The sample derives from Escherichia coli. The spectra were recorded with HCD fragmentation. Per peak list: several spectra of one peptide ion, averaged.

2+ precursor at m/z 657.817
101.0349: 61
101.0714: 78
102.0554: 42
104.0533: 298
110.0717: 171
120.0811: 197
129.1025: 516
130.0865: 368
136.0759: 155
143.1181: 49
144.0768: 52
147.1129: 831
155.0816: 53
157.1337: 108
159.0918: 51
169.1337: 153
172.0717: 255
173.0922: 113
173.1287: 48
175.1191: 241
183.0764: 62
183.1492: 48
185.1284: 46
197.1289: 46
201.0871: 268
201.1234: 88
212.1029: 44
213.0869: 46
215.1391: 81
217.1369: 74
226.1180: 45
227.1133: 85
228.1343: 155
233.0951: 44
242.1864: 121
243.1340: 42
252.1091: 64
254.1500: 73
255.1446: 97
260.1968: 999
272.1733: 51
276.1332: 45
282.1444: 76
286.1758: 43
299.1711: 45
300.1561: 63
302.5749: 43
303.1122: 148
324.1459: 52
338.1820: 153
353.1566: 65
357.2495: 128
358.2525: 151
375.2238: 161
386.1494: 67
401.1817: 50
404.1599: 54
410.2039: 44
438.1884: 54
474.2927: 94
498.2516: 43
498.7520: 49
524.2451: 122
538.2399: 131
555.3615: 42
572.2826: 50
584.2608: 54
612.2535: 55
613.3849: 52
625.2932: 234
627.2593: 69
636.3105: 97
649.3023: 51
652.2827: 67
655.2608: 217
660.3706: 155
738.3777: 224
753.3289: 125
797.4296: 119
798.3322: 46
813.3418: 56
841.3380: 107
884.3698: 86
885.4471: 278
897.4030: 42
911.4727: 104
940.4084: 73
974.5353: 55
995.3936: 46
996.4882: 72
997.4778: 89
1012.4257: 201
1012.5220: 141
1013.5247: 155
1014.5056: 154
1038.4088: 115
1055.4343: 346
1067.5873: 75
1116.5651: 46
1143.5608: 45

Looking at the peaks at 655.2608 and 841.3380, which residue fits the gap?
The gap equals 186.0772 and corresponds to tryptophan (W), which has a residue mass of 186.0793.

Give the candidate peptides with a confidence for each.
(+43.01)-GAMTNHWVDIK
Probability: 99%
Not ruled out: n/a

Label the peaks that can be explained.
101.0349 = b1; 104.0533 = Imm-M; 110.0717 = Imm-H; 129.1025 = y1-H2O; 130.0865 = y1-NH3; 144.0768 = a2; 147.1129 = y1; 159.0918 = Imm-W; 172.0717 = b2; 233.0951 = internal MT; 242.1864 = y2-H2O; 252.1091 = internal NH; 260.1968 = y2; 303.1122 = b3; 324.1459 = internal HW; 353.1566 = internal TNH; 375.2238 = y3; 386.1494 = b4-H2O; 401.1817 = internal WVD; 404.1599 = b4; 438.1884 = internal NHW; 474.2927 = y4; 498.2516 = y8-NH3^2+; 498.7520 = y8-NH3^2+ isotope; 538.2399 = internal HWVD; 572.2826 = y9^2+; 627.2593 = a6; 649.3023 = p-NH3^2+; 655.2608 = b6; 660.3706 = y5; 797.4296 = y6; 813.3418 = a7; 841.3380 = b7; 911.4727 = y7; 940.4084 = b8; 1012.5220 = y8; 1013.5247 = y8 isotope; 1038.4088 = b9-NH3; 1055.4343 = b9; 1143.5608 = y9